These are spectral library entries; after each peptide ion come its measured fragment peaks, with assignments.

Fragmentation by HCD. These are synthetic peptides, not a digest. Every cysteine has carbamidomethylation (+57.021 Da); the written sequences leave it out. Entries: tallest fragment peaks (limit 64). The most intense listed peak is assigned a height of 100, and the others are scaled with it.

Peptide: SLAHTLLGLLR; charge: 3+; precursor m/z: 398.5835
110.071=16.6 immonium H
128.107=3.4
136.087=2.2
143.118=6.2 internal LG-CO
156.113=2.6
158.093=3.5 y1-NH3
166.061=4.4
171.113=4.4 internal LG
173.129=75.4 a2
175.119=21.9 y1
181.108=8.7 internal AH-CO
187.144=2.4
192.077=8.7
201.124=7.8 b2
209.103=39.1 internal AH
221.104=2.8 internal HT-H2O
239.114=5.8 internal HT
239.145=1.8
241.191=2.2
248.114=3.3
271.176=11.2 y2-NH3
276.169=2.1
280.663=1.7
284.197=4.3 internal LLG
288.203=21.4 y2
289.176=5.6
289.673=2.5
292.140=7.0 internal AHT-H2O
298.182=14.6
310.151=12.2 internal AHT
322.187=2.3 internal LAH
377.230=2.9
381.224=3.3 a4
395.240=4.7
401.287=9.4 y3
405.224=3.5
409.219=6.3 b4
423.226=3.7
441.281=4.9 y4-NH3
452.790=17.2 y8-H2O++
458.308=100.0 y4
461.795=7.7 y8++
466.239=3.5
479.796=2.4
482.271=2.1 a5
488.309=12.2 y9-H2O++
492.256=14.2 b5-H2O
497.313=3.0 y9++
510.267=15.0 b5
518.307=1.8
536.320=1.9
554.366=2.3 y5-NH3
571.393=31.1 y5
577.345=3.6
578.340=1.9
579.326=2.6
587.329=1.9
595.358=3.5 a6
605.340=14.1 b6-H2O
623.351=8.4 b6
684.477=15.8 y6
767.515=5.5 y7-H2O
785.524=32.1 y7
795.507=2.6
Probability: 0.99

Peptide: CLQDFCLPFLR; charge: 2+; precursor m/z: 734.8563
101.071=6.3 immonium Q
120.080=3.9 immonium F
129.102=2.3
133.043=9.6 a1
147.112=4.4
155.117=5.0
159.091=2.5
161.037=2.3
175.119=12.1 y1
179.085=2.9
183.113=7.7
201.123=2.3
228.115=3.4
229.100=8.0
242.150=2.7 internal LQ
243.116=3.3
244.092=5.0 internal QD
246.127=100.0 a2
256.112=2.3 b2-H2O
257.095=3.2
260.196=2.7
274.122=28.0 b2
276.134=2.2
288.203=9.5 y2
291.147=4.2
310.177=3.4
328.186=2.5
357.178=2.6 internal LQD
384.170=2.2 b3-H2O
385.160=2.0
391.161=5.2 internal QDF
402.180=13.7 b3
414.272=4.2
423.130=3.6 internal DFC
435.270=4.4 y3
443.156=2.0
455.231=2.0
457.243=5.7
494.299=2.4
500.184=2.6 b4-NH3
515.298=5.7 y4-NH3
517.208=8.5 b4
532.324=55.2 y4
534.168=2.6
589.290=7.9 y9-H2O++
628.380=1.9 y5-NH3
636.286=3.3
645.406=16.4 y5
647.347=2.4
664.274=4.1 b5
679.375=2.7
717.342=1.9
725.849=3.4 precursor-H2O++
805.438=36.8 y6
952.505=37.4 y7
989.506=2.2
1067.536=55.6 y8
1102.583=2.9
1103.583=3.2
1177.582=4.1 y9-H2O
1178.569=14.8 y9-NH3
1195.593=56.3 y9
1195.921=1.9
1308.674=2.7 y10
Probability: 0.99

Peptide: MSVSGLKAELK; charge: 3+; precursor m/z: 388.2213
120.081=6.0
129.102=30.0 y1-H2O
130.086=12.5 y1-NH3
143.118=3.9
146.063=11.3
147.113=25.1 y1
157.134=11.6
159.113=77.8 internal SV-CO
169.097=2.5 internal SV-H2O
185.129=3.5
187.108=29.6 internal SV
191.085=16.0 a2
201.069=2.6 b2-H2O
219.079=8.8 b2
242.186=5.4 y2-H2O
260.197=42.1 y2
274.139=3.5 internal SVS
294.689=2.4 y5++
313.151=4.3
331.162=2.4 internal SVSG
338.537=11.5
366.541=2.7
371.229=2.5 y3-H2O
372.220=6.8
379.742=9.6 y7++
382.545=2.5 precursor-NH3+++
414.252=2.8 y8-H2O++
423.258=63.1 y8++
426.237=3.5
440.723=3.4
442.265=5.1 y4-H2O
444.248=2.6
457.277=3.5
460.274=16.5 y4
461.270=2.6
472.792=29.9 y9++
489.784=2.3
499.291=3.1
507.303=10.3 y10-H2O++
516.308=100.0 y10++
521.300=10.4
525.775=4.4
543.315=2.3
586.319=15.9
588.372=13.1 y5
589.366=9.5
590.359=14.1
591.355=3.0
612.369=2.4
643.376=2.5
677.343=3.0
685.387=4.6
699.404=13.6
701.461=4.6 y6
703.441=2.6
733.370=2.5
754.405=2.6
758.476=18.1 y7
772.419=15.0
827.497=3.9 y8-H2O
828.489=3.0 y8-NH3
845.509=68.2 y8
880.445=3.5
885.501=4.9
Probability: 0.99

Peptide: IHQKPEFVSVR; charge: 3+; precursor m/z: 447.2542
110.071=99.8 immonium H
115.087=7.6
120.081=29.7 immonium F
129.102=59.2
138.066=5.7
155.093=25.7
158.093=11.5 y1-NH3
159.113=13.2 internal VS-CO
166.061=50.2
175.119=50.8 y1
178.134=13.4
187.108=13.2 internal VS
195.113=8.2
199.108=13.4 internal PE-CO
219.149=11.2
221.103=4.2
222.124=8.4
223.155=19.1 a2
227.103=25.8 internal PE
234.124=31.5
239.150=59.0
240.133=33.8
246.140=5.2
248.115=9.4
249.098=25.7
251.150=53.8 b2
257.161=16.4 y2-NH3
266.125=47.0 internal HQ
274.187=11.7 y2
283.150=4.8
296.664=11.5
301.656=5.5
310.661=4.1
344.195=15.5 y3-NH3
352.679=5.0
359.180=11.8
361.220=100.0 y3
361.687=5.8
370.198=36.6
374.171=22.0 internal PEF
375.179=5.2
379.209=18.9 b3
384.196=10.0
394.220=11.1 internal HQK
408.224=4.6 y7-H2O++
409.560=27.5 y10+++
417.229=13.2 y7++
419.732=11.8
443.267=4.8
445.253=4.3
460.288=77.9 y4
473.241=5.8 internal PEFV
481.278=4.9 y8++
487.242=5.5
505.252=6.3
536.799=4.4 y9-NH3++
607.357=78.7 y5
620.315=4.2
718.388=9.9 y6-H2O
736.399=25.6 y6
816.431=4.7 y7-NH3
833.452=97.0 y7
961.547=13.1 y8
1089.606=4.6 y9
Probability: 0.99